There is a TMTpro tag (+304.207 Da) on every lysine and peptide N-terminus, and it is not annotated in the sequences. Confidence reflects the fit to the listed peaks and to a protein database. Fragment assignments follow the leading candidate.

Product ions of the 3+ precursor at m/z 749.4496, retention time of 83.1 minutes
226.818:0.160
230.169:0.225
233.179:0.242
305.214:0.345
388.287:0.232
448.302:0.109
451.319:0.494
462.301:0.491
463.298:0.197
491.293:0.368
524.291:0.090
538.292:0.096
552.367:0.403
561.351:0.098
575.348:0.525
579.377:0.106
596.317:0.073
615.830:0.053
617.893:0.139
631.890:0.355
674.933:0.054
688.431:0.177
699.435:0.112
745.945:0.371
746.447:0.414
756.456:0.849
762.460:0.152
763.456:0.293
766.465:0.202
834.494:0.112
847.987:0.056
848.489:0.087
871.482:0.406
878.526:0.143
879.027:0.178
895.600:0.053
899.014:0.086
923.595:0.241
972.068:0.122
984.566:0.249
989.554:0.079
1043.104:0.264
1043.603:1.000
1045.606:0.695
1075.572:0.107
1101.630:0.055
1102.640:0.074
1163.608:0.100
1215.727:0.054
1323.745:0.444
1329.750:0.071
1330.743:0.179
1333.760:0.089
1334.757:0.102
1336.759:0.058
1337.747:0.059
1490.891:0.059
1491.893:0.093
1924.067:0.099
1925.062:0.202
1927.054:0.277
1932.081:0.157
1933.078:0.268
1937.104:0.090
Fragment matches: {"y_1": 451.319, "y_2": 552.367, "y_3": 699.435, "y_4": 756.456, "y_5": 871.482, "y_6": 984.566, "y_9": 1323.745, "y_10++": 878.526, "b_1": 491.293, "b_2": 923.595, "b_2++": 462.301, "b_4++": 575.348, "b_5++": 631.890, "b_6++": 688.431, "b_7": 1490.891, "b_7++": 745.945, "b_9++": 847.987, "a_1": 463.298, "a_2": 895.600, "cleaved tag": 305.214, "b_7++ M+1": 746.447, "b_9++ M+1": 848.489, "y_10++ M+1": 879.027, "b_7 M+1": 1491.893}
Ranking:
1) WKPEILDGFTK 99%
Modifications: only the fixed ones | Formula: C88[13C]21H171N17[15N]6O26 | Monoisotopic mass: 2245.3292 Da | Backbone bonds with an ion: 9 of 10 | Observed mass: 2245.327 Da

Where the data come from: Peptides were produced with trypsin as the protease. Which instrument? Orbitrap Fusion Lumos.